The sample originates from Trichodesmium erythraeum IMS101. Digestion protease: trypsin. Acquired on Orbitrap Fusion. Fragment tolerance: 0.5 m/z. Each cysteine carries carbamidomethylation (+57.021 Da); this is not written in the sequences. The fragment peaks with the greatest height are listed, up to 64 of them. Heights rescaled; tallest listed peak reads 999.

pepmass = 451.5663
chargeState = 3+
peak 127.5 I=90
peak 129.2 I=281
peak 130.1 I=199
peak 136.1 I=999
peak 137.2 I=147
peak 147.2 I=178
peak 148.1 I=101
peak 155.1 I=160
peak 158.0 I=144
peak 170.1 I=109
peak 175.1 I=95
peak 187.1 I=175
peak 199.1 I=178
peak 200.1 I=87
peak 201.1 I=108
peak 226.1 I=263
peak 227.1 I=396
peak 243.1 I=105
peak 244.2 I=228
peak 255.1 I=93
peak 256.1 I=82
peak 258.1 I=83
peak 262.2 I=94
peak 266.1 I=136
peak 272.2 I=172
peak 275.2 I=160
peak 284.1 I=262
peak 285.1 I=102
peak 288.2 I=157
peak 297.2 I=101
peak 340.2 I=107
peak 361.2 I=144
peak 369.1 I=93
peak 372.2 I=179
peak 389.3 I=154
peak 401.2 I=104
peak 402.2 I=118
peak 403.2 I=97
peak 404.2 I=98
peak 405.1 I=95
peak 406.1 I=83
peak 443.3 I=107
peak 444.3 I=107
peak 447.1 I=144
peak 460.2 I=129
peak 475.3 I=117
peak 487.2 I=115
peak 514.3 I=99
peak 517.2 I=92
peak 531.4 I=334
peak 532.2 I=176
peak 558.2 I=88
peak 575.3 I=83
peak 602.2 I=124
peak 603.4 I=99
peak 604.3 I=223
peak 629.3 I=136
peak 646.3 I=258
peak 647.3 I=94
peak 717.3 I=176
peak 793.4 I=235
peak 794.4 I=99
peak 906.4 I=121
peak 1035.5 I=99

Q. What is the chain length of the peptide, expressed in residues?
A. It has 12 residues.

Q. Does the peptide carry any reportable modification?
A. None to report.

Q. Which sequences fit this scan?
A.
* YGPEIFDAANKK	firm

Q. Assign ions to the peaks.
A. 136.1 is imm(Y) | 531.4 is y5 | 646.3 is y6 | 793.4 is y7 | 147.2 is y1 | 275.2 is y2 | 389.3 is y3 | 447.1 is b4 | 266.1 is y5^2 | 629.3 is y6-17 | 460.2 is y4 | 906.4 is y8 | 443.3 is y4-17 | 794.4 is y7 isotope | 1035.5 is y9 | 514.3 is y5-17 | 647.3 is y6 isotope

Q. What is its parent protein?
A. Homoserine dehydrogenase (Tery_4567, Q10W31), residues 108 to 119.

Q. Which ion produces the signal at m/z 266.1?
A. m/z 266.1 represents y5^2, namely the last 5 residues (AANKK), charge 2+.

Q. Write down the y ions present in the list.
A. y1, y2, y3, y4, y5, y6, y7, y8 and y9.